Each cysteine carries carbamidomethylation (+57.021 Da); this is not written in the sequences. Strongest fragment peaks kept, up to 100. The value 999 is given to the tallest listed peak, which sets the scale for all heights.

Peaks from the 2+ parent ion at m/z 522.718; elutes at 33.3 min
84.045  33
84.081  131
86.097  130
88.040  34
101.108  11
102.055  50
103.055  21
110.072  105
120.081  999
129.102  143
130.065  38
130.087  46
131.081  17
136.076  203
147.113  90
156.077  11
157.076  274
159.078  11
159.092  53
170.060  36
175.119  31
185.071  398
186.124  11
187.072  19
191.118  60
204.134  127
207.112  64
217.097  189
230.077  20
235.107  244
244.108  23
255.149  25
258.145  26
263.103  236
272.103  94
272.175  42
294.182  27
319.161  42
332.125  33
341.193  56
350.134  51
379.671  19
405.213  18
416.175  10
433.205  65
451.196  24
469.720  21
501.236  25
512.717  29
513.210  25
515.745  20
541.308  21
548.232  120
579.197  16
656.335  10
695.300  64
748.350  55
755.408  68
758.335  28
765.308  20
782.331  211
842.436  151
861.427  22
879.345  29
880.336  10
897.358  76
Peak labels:
mz,ion
84.081,immonium K-NH3
88.040,immonium D
101.108,immonium K
120.081,immonium F
129.102,y1-H2O
130.087,y1-NH3
147.113,y1
186.124,y2-H2O
204.134,y2
230.077,internal DN
235.107,a2
263.103,b2
319.161,y3
332.125,b3-H2O
350.134,b3
416.175,y4-NH3
433.205,y4
548.232,y5
695.300,y6
765.308,y7-NH3
782.331,y7
879.345,y8-H2O
880.336,y8-NH3
897.358,y8
Leading candidate: FDSFDNDGK - 99%
Mods: none
Monoisotopic mass: 1043.4196 Da
From protein: Protein ERGIC-53 (LMAN1, P49257)
Location: 151-159
Stretches of unproven order: none

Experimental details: The sample was prepared from Homo sapiens. Sample details: material: peripheral blood mononuclear cell nuclear extract; treatment: none (nuclear proteome); extract: nuclear extract, FASP digest; method: label-free, SAX fractionation; fraction: SAX pH 6. The experiment used HCD for fragmentation.